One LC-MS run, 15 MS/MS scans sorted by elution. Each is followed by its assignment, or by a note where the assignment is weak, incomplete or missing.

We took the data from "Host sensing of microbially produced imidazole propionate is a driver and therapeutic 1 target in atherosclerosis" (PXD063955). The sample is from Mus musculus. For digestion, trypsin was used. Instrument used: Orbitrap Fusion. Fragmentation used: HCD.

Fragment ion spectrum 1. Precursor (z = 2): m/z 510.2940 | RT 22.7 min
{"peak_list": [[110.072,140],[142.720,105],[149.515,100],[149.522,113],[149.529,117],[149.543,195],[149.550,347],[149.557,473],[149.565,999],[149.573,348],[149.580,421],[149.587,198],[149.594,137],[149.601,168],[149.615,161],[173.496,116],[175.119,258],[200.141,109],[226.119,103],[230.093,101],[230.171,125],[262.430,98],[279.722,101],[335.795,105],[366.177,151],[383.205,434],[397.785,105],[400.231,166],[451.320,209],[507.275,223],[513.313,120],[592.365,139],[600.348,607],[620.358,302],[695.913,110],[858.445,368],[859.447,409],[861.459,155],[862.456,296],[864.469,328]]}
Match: none found

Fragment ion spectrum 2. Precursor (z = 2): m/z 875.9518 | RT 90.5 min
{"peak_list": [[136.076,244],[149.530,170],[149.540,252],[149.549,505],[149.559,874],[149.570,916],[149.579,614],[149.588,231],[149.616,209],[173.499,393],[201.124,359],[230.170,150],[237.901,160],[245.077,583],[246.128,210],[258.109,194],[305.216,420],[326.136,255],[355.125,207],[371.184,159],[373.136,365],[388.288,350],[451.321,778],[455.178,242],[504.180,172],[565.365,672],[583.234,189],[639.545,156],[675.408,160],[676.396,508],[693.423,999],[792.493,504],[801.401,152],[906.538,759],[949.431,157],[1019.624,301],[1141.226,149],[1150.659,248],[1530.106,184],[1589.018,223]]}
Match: no peptide assigned

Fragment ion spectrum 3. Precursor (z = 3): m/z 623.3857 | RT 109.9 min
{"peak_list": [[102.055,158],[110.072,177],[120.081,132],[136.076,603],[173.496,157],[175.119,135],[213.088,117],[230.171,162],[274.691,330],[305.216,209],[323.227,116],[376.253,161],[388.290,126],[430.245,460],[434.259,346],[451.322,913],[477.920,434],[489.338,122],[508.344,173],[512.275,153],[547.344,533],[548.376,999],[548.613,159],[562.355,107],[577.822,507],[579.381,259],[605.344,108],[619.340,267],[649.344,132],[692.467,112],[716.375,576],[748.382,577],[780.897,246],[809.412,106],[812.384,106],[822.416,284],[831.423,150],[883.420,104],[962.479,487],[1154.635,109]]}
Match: not identified

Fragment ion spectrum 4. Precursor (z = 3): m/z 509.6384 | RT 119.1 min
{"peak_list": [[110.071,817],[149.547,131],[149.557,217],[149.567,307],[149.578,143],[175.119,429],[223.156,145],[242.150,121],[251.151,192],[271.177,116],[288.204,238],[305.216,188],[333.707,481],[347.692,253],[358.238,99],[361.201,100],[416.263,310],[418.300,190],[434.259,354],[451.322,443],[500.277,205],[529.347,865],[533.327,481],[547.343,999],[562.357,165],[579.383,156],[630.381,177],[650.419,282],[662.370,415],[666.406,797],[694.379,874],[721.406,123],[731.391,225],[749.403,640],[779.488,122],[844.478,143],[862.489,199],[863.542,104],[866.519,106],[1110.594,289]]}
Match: [TMTpro]-DLQSISQK[TMTpro] - strong, 90%
Precursor error: -1.8 ppm | Bond coverage: 6 of 7 | Protein: Microtubule-actin cross-linking factor 1, isoforms 1/2/3/4 (Macf1, Q9QXZ0) | Position in protein: 4620-4627
Labelled peaks: {"y(3)++": 333.707, "y(1)+": 451.322, "b(2)+": 533.327, "y(2)-NH3+": 562.357, "y(2)+": 579.383, "y(3)+": 666.406, "b(4)-NH3+": 731.391, "y(4)+": 779.488, "b(5)-NH3+": 844.478, "y(5)+": 866.519}

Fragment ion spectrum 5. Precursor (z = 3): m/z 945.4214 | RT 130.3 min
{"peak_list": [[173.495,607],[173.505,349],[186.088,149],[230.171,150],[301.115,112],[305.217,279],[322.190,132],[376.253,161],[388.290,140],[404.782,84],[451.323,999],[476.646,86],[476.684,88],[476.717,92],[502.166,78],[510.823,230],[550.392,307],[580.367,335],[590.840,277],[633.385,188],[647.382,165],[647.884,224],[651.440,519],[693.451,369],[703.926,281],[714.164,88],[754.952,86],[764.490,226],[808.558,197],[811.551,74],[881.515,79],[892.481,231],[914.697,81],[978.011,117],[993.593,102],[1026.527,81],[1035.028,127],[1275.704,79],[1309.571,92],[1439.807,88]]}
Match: not identified

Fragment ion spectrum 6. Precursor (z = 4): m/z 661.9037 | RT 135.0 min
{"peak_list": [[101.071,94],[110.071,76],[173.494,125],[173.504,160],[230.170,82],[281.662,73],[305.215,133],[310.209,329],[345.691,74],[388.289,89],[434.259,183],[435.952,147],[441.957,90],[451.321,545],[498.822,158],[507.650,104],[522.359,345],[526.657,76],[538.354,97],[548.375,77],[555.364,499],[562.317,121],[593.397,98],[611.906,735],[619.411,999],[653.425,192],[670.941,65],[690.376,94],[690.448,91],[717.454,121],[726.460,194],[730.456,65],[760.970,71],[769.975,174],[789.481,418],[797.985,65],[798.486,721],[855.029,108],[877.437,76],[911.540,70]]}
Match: not identified

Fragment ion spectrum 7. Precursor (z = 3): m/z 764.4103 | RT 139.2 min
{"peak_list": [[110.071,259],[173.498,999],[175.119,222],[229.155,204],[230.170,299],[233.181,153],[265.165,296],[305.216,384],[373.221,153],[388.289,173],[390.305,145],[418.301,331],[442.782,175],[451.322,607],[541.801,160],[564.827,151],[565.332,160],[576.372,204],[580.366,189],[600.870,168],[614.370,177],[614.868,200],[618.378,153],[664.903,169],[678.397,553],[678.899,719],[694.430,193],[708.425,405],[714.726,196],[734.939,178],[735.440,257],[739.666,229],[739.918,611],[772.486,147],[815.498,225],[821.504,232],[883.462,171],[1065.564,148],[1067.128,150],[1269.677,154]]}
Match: no peptide assigned

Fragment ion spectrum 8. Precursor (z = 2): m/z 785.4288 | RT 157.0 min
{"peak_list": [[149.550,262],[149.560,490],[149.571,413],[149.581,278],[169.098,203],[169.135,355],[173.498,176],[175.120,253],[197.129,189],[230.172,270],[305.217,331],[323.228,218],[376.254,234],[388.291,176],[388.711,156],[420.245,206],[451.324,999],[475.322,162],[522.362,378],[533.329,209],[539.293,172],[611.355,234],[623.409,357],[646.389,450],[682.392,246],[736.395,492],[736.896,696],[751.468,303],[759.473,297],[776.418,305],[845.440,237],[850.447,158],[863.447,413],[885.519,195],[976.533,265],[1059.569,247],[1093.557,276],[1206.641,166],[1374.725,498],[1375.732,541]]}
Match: [TMTpro]-READSAVHGAPR - very weak, 35% / [TMTpro]-EGMLQRFAGTR - very weak, 10%
The evidence is split between these peptides.
Labelled peaks for the leading candidate: {"y(1)+": 175.120, "whole tag": 305.217, "y(8)-H2O++": 388.711, "b(4)+": 776.418, "b(5)-H2O+": 845.440, "b(5)+": 863.447}

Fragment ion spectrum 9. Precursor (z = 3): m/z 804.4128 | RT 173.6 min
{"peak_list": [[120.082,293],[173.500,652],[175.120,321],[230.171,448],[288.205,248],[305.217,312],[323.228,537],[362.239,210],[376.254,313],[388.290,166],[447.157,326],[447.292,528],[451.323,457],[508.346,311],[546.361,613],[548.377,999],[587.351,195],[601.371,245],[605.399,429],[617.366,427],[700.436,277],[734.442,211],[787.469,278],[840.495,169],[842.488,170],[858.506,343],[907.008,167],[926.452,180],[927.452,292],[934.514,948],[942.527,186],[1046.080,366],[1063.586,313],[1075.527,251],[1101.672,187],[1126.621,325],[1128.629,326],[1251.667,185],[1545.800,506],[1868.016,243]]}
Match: unassigned

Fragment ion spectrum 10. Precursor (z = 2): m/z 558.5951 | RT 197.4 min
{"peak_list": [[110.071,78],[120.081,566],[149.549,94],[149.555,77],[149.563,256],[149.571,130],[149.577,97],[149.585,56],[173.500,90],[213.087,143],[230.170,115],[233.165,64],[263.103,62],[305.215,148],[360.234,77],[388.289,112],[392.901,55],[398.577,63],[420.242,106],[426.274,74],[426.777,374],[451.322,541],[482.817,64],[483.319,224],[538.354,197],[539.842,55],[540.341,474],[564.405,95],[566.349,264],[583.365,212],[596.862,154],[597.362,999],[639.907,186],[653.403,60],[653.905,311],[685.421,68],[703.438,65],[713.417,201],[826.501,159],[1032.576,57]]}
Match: unassigned

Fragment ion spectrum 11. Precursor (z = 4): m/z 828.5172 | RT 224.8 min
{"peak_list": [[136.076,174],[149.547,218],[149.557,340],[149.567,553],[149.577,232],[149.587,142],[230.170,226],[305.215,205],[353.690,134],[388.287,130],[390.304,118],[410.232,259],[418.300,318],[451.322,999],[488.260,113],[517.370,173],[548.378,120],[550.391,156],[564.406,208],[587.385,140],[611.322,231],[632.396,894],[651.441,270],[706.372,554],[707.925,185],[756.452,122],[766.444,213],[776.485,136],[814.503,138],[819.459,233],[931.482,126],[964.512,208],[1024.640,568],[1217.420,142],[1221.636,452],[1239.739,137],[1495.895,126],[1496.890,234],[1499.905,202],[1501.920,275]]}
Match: no confident match

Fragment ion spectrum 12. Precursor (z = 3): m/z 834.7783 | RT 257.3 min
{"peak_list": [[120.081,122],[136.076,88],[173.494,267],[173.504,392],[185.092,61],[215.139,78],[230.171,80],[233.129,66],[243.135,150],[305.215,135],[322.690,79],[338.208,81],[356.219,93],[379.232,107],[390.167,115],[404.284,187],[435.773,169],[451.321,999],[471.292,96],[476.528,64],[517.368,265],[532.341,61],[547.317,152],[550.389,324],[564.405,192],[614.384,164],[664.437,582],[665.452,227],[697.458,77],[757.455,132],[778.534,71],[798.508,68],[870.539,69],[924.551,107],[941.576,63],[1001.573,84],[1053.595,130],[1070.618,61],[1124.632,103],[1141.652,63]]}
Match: not identified
Several fragments fit a peptide of similar m/z: [TMTpro]-VIFPYEAQNDDELTIK[TMTpro], charge 3, m/z 835.12; its peaks: y(1)+ 451.321, b(2)+ 517.368, y(2)+ 564.405, b(3)+ 664.437, y(3)+ 665.452, y(4)+ 778.534, b(5)+ 924.551, b(6)+ 1053.595, b(7)+ 1124.632

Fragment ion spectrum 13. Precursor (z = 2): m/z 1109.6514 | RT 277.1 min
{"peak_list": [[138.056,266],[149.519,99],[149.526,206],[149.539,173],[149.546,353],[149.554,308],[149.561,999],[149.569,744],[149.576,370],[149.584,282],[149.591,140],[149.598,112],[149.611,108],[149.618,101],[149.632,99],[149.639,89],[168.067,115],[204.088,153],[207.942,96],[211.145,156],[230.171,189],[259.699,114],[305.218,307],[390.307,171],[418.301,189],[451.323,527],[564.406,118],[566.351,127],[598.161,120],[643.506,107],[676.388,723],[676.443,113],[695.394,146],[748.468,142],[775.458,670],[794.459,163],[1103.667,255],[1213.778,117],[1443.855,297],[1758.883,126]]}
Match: no peptide assigned

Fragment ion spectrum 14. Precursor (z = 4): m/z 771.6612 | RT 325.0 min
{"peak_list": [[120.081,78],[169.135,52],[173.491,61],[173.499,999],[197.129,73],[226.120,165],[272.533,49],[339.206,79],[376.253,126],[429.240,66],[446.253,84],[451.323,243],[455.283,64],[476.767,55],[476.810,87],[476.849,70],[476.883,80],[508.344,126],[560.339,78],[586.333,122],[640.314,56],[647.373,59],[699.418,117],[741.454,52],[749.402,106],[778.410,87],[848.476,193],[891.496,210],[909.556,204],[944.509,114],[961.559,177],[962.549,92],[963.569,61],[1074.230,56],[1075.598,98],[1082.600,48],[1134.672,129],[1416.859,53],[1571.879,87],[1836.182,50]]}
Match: no peptide assigned

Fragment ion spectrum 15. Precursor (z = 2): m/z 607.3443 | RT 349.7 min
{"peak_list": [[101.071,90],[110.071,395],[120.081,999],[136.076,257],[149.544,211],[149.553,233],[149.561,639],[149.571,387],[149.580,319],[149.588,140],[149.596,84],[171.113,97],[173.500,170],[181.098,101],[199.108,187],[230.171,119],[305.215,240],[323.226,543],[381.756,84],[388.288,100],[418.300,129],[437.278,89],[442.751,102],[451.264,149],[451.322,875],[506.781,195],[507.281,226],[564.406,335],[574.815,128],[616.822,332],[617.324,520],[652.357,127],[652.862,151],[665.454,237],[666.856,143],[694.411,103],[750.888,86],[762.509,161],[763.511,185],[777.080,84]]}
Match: none found